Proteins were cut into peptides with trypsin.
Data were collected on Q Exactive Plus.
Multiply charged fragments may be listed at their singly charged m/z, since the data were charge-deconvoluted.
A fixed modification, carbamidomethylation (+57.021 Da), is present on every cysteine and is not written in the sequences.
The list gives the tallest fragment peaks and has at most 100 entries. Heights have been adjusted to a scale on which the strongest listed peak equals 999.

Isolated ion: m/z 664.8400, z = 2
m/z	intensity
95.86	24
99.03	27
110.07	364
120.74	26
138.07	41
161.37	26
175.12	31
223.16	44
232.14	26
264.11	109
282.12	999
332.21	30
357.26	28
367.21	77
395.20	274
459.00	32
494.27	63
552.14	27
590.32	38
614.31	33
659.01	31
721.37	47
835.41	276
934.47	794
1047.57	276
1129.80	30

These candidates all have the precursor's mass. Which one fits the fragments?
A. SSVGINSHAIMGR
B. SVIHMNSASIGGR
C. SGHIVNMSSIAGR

Answer: C
Matching the b and y ions to the spectrum gives 2 for A, 2 for B and 10 for C.

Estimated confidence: 99%
Peak assignments: 175.12 y1 | 232.14 y2 | 590.32 y6 | 721.37 y7 | 835.41 y8 | 934.47 y9 | 1047.57 y10 | 282.12 b3 | 395.20 b4 | 494.27 b5 | 264.11 b3-H2O | 367.21 a4 | 110.07 imm. H